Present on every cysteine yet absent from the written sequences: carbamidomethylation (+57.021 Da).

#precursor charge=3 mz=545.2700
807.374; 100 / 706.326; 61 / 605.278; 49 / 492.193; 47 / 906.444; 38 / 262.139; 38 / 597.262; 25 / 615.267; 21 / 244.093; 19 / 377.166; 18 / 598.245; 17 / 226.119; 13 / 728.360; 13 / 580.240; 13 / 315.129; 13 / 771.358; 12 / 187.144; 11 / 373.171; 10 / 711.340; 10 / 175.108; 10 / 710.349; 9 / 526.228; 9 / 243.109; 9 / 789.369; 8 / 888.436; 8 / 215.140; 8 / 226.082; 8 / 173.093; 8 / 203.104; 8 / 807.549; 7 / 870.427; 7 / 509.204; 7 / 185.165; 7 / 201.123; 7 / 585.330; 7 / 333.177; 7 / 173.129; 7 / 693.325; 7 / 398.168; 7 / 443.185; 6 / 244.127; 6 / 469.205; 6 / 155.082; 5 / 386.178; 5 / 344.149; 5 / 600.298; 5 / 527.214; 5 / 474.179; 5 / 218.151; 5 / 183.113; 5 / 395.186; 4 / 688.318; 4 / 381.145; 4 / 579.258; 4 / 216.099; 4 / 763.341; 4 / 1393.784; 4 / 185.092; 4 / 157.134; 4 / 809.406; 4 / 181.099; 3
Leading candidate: GANEATAIVTTIDDDK - 0.99
Chemical formula: C67H112N18O29
Intensity explained: 82%
Cleavages seen: 10 of 15
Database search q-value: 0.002
Specificity: one end was not made by the enzyme
Peak labels:
807.37	y(7)
706.33	y(6)
605.28	y(5)
492.19	y(4)
906.44	y(8)
262.14	y(2)
597.26	b(7)-H2O
615.27	b(7)
244.09	int NE
377.17	y(3)
598.25	b(7)-NH3
728.36	b(8)
315.13	int ANE
187.14	int TI-CO
373.17	int EATA
711.34	b(8)-NH3
175.11	int TT-CO
710.35	b(8)-H2O
526.23	b(6)-H2O
243.11	b(3)
789.37	y(7)-H2O
888.44	y(8)-H2O
215.14	int TI
226.08	b(3)-NH3
173.09	int AT
203.10	int TT
201.12	int VT
173.13	int VT-CO
443.19	b(5)
244.13	y(2)-H2O
155.08	int AT-H2O
527.21	b(6)-NH3
474.18	y(4)-H2O
183.11	int VT-H2O
395.19	y(7)-H2O++
688.32	y(6)-H2O
216.10	int NE-CO
185.09	int TT-H2O
809.41	b(9)-H2O

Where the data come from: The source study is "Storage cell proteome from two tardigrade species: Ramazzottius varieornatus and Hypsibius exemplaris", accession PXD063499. Organisms in this study: Ramazzottius varieornatus and Hypsibius exemplaris. Recorded for this sample: material: storage cells; treatment: starved 48 h. Digestion was done with trypsin. Spectra from Orbitrap Exploris 480, fragmentation method HCD.